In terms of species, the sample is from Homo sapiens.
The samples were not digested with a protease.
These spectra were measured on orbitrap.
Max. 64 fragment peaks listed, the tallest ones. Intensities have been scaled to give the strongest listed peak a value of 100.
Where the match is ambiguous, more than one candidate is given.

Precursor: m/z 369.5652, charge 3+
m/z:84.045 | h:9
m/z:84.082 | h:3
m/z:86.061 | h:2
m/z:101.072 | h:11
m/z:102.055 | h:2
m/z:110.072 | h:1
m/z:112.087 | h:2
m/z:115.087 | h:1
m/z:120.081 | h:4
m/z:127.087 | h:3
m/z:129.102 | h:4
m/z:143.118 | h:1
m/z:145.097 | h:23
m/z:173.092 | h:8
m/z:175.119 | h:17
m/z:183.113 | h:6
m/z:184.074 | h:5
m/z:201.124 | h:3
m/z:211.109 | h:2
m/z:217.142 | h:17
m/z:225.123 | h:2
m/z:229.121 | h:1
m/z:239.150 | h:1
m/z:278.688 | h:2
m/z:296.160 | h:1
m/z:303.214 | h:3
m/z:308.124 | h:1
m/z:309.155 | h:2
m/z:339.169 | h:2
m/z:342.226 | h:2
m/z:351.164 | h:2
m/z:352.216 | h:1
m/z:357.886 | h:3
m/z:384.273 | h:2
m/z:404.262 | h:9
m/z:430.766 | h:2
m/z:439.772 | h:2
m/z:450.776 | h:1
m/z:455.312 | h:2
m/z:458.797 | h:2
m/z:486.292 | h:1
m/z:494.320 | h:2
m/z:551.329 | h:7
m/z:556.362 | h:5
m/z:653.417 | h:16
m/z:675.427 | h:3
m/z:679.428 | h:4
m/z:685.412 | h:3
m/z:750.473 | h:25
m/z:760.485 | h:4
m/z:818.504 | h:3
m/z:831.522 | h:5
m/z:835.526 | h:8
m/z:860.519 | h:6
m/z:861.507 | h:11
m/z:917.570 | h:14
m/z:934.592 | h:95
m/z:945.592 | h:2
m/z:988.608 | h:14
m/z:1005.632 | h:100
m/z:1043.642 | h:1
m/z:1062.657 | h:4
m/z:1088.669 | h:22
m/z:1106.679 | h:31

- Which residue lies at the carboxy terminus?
  R, arginine.

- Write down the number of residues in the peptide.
  Peptide length = 9 residues.

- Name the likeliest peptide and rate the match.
  TAVRKFTKR
How sure: secure, 99%

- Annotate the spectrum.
  - 84.082: imm(K-NH3)
- 112.087: imm(R-NH3)
- 120.081: imm(F)
- 145.097: a2
- 173.092: b2
- 175.119: y1
- 303.214: y2
- 352.216: b6²⁺
- 384.273: VRK internal
- 404.262: y3
- 455.312: AVRK internal
- 458.797: y7-H2O²⁺
- 494.320: y8-H2O²⁺
- 551.329: y4
- 556.362: b5
- 679.428: y5
- 685.412: b6-H2O
- 818.504: y6-NH3
- 835.526: y6
- 917.570: y7-NH3
- 934.592: y7
- 988.608: y8-NH3
- 1005.632: y8
- 1106.679: parent

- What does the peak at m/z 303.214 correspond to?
  You are looking at y2 at m/z 303.214, which corresponds to the last 2 residues (KR), charge 1+.

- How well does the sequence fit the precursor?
  The expected m/z is 369.5646, making the error +1.6 ppm.

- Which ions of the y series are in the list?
  y1, y2, y3, y4, y5, y6, y7 and y8.

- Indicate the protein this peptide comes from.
  DNA-directed RNA polymerase II subunit RPB1 (POLR2A, P24928), residues 543 to 551.